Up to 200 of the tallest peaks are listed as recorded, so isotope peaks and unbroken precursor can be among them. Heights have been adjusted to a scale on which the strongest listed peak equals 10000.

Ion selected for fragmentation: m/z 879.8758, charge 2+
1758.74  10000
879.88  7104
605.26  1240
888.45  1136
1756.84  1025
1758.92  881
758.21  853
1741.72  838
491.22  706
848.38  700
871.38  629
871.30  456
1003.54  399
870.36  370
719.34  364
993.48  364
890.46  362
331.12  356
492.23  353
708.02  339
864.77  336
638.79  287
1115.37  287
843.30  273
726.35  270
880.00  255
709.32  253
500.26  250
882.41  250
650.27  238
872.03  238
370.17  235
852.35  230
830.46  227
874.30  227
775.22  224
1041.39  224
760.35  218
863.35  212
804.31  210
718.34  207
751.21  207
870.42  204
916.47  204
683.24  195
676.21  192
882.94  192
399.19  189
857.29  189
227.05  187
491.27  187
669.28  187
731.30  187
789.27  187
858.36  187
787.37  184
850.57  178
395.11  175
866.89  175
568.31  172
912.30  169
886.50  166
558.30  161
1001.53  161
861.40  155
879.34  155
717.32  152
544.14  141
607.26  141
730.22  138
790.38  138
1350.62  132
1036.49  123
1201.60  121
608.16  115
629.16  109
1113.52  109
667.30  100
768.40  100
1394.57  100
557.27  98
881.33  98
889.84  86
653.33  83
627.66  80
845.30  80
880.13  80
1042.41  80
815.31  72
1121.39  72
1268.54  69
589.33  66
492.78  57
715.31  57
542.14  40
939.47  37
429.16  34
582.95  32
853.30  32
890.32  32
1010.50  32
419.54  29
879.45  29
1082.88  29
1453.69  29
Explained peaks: 491.22 = y4, 492.23 = y4 isotope, 542.14 = b4, 557.27 = y10-NH3^2+, 605.26 = y5, 629.16 = b5, 717.32 = y13-H2O^2+, 718.34 = y6, 726.35 = y13^2+, 730.22 = a6, 758.21 = b6, 853.30 = b7-H2O, 871.30 = b7, 888.45 = y8, 1001.53 = y9, 1041.39 = b9, 1268.54 = b11, 1758.74 = precursor
What it could be:
- C(cam)M(ox)SM(ox)SELGIINDSNR, 99%
PTMs: carbamidomethylation on C1, oxidation on M2 and oxidation on M4
Molecular formula: C67H115N21O28S3
Precursor mass error: -0.7 ppm
Matched intensity: 39%
Bond coverage: 8 of 14
Measured neutral mass: 1757.737 Da

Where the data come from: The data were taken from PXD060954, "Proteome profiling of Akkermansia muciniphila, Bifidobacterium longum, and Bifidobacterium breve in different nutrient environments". Sample: Akkermansia muciniphila ATCC BAA-835. Recorded for this sample: strain: ATCC BAA-835; treatment: monoculture; medium: BHI base medium; material: cell pellet; time: 24 h. Digestion protease: trypsin. Mass spectrometer used: timsTOF Pro.